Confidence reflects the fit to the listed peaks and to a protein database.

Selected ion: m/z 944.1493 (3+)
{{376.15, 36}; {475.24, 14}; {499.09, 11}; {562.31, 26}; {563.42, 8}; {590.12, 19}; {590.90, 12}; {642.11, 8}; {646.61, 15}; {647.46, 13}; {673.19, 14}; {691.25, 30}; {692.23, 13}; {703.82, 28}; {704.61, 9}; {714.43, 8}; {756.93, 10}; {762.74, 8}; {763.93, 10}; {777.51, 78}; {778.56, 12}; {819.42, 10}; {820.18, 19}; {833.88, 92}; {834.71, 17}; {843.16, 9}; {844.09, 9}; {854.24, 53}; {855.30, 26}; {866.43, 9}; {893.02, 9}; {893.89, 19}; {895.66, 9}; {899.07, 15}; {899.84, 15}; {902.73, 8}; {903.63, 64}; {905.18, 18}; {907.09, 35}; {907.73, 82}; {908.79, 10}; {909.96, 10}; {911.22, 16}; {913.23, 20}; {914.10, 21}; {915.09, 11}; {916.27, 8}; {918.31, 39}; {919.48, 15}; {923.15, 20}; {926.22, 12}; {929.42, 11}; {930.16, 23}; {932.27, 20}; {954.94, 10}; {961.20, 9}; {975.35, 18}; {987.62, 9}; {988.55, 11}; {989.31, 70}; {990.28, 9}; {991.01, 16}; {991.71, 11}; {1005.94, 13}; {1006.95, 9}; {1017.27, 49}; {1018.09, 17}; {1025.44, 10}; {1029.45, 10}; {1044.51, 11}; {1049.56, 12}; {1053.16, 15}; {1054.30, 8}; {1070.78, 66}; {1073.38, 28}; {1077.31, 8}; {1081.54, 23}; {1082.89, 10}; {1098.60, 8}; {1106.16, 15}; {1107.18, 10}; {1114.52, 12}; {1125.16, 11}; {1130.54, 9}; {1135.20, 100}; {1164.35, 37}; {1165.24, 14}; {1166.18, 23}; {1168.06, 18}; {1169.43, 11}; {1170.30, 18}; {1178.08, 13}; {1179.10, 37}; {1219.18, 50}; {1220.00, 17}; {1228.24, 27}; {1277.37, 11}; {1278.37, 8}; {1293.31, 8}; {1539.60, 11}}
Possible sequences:
* (+229.16)-GPDEEGVHEINFLFYYESVK(+229.16)	0.99
Modifications: a TMT 6/10/11-plex tag on the N-terminus and a TMT 6/10/11-plex tag on K20; Elemental formula: C126[13C]8H194N26[15N]2O39; Precursor error: -0.2 ppm; Protein match: Trafficking protein particle complex 8 (Trappc8, A0A286YCX6); Residues: 1038-1057; Organism: Mus musculus; Precursor neutral mass: 2829.426 Da
Assigned peaks:
mz,ion
1135.20,b17^2
833.88,b13^2
907.73,b14^2
777.51,b12^2
989.31,b15^2
1070.78,b16^2
854.24,y5
1017.27,y6
1164.35,y7
376.15,y1
691.25,y4
703.82,b11^2
562.31,y3
855.30,y5+i
913.23,b7
590.12,b9^2
1018.09,y6+i
646.61,b10^2
475.24,y2
1165.24,y7+i
673.19,y4-H2O or y14^3
692.23,y4+i
1277.37,y8
499.09,b3
563.42,y3+i
1278.37,y8+i

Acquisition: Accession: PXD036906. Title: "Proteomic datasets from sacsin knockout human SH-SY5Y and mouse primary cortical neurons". Species sampled: Mus musculus. Proteins were cut into peptides with trypsin. The experiment used CID for fragmentation. Low-resolution MS/MS; allow 0.5 m/z on fragment masses.